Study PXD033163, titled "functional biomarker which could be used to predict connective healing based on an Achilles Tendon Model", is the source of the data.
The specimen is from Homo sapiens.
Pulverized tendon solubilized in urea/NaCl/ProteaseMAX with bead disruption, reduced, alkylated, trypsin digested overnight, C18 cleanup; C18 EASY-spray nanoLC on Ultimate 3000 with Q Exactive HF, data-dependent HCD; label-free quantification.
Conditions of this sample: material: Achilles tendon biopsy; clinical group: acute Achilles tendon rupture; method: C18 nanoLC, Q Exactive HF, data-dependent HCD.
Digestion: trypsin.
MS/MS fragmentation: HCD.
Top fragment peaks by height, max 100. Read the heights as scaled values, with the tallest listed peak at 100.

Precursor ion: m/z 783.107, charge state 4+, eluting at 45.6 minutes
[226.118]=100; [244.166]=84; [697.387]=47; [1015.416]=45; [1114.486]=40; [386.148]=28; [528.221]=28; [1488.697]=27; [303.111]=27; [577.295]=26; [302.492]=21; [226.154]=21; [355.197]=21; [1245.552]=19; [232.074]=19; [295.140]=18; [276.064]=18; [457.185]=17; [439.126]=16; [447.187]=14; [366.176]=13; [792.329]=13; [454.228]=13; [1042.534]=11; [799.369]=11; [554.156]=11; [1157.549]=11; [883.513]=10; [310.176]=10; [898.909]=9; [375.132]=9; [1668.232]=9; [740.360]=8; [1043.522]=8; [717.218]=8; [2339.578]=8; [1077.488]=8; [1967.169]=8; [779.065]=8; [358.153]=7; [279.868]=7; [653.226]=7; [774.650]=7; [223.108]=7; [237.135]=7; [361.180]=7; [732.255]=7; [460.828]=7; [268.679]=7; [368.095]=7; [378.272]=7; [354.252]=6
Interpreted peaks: 244.166 -> y2 | 697.387 -> y6 | 1042.534 -> y9 | 1157.549 -> y10 | 1488.697 -> y13 | 577.295 -> b4 | 740.360 -> b5 | 1015.416 -> b7 | 1114.486 -> b8 | 226.154 -> y2-H2O | 355.197 -> y3-H2O | 303.111 -> int C(+57.02)AA | 375.132 -> int C(+57.02)DV | 386.148 -> int PQC(+57.02) | 439.126 -> int DYC(+57.02) | 447.187 -> int PSFD | 454.228 -> int PQVE | 457.185 -> int PQC(+57.02)A | 528.221 -> int PQC(+57.02)AA | 554.156 -> int DYC(+57.02)D
Putative peptide: (+57.02)-KLYDYC(+57.02)DVPQC(+57.02)AAPSFDC(+57.02)GKPQVEPK
Probability correct: 30%
Also possible: something unlisted - 70%
Observed mass: 3128.399 Da